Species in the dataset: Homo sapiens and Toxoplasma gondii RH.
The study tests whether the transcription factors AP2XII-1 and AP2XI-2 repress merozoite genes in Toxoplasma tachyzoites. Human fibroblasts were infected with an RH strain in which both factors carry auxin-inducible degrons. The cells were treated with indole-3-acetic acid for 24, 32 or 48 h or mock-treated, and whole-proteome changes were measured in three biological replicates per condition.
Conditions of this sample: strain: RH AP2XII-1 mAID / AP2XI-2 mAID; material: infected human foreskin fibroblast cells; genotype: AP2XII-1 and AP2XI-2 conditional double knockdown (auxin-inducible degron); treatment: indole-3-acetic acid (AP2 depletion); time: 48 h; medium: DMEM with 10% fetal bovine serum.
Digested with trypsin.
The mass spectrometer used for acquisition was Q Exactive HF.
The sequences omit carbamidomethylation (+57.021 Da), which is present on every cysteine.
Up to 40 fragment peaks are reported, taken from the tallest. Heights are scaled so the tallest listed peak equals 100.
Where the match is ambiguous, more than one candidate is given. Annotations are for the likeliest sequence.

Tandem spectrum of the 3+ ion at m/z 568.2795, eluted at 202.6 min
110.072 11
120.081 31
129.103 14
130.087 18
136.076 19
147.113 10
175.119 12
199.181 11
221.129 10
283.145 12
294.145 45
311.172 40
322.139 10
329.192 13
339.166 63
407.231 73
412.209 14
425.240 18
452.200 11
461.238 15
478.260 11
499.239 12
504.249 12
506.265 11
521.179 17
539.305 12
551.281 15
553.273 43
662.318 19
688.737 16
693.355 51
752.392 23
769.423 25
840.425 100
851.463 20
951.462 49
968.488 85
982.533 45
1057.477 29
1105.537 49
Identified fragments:
y1 +K	147.113
y3 +W[Dioxidation]L	478.260
y5 +SQ	693.355
y6 +F	840.425
y7 +Q	968.488
y8 +H	1105.537
y8 2+	553.273
y1-H2O	129.103
y1-NH3	130.087
y3-NH3	461.238
y6-NH3 2+	412.209
y7-NH3	951.462
imm H	110.072
imm F	120.081
What it could be: {"TTFTFHQFSQW[Dioxidation]LK": "strong, 85%"}
Modifications: dioxidation on W11 | Explained intensity: 46% | Bond coverage: 6 of 12 | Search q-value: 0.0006 | Taxon: Homo sapiens | Stretches of unproven order: T1-F5, S9-Q10, W11-L12